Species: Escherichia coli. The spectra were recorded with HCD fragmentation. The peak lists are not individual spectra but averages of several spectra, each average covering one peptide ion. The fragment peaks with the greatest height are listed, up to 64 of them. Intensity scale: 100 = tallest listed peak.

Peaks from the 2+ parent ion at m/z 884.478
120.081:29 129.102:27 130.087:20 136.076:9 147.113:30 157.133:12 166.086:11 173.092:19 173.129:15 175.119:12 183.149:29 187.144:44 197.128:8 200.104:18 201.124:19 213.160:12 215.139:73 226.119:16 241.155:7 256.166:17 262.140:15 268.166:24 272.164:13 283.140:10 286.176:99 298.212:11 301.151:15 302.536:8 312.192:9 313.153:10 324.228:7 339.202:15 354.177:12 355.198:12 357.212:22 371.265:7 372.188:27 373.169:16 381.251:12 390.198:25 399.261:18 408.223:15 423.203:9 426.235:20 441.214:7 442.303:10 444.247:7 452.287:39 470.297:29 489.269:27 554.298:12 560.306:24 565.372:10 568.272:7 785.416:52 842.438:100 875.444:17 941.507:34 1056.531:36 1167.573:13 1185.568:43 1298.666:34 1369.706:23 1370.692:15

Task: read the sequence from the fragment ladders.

With a charge of 2+, the precursor at m/z 884.478 amounts to 1766.941 Da as a neutral molecule.

With water plus a proton (19.018) as the starting point, the y ladder from the C-terminus reads:
y1 147.113: +128.095 = K
y2 262.140: +115.027 = D
y3 390.198: +128.058 = Q
y4 489.269: +99.071 = V
y5 560.306: +71.037 = A
y7 785.416: +225.110 = possibly P + Q (order not shown)
y8 842.438: +57.022 = G
y9 941.507: +99.069 = V
y10 1056.531: +115.024 = D
y11 1185.568: +129.037 = E
y12 1298.666: +113.098 = L/I
y13 1369.706: +71.040 = A
MH+ exceeds the last y ion by 398.24, corresponding to a gap that this step does not resolve

b-ion series, N-terminus onward, starting at 1.007 (a proton):
b2 215.139: +214.132 = possibly L/I + T (order not shown)
b3 286.176: +71.037 = A
b4 399.261: +113.085 = L/I
b5 470.297: +71.036 = A

From these steps alone: <214.132>ALALEDVG<225.110>AVQDK. L = Leu or Ile.

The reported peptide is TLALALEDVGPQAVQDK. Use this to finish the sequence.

214.132: TL, 214.132 by calculation
225.110: PQ, 225.111 by calculation
Whole peptide: calculated 1766.941 Da, measured 1766.941.

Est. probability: 0.99
Ion assignments:
y1	147.113
y2	262.140
y3	390.198
y4	489.269
y5	560.306
y7	785.416
y8	842.438
y9	941.507
y10	1056.531
y11	1185.568
y12	1298.666
y13	1369.706
b2	215.139
b3	286.176
b4	399.261
b5	470.297
y1-H2O	129.102
y1-NH3	130.087
y3-H2O	372.188
y3-NH3	373.169
y11-H2O	1167.573
b2-H2O	197.128
b3-H2O	268.166
b4-H2O	381.251
b5-H2O	452.287
b6-H2O	565.372
a2	187.144
a4	371.265
a5	442.303
internal QA	200.104
internal PQ	226.119
internal ALA	256.166
internal GPQ	283.140
internal LAL	298.212
internal GPQA	354.177
y13 isotope	1370.692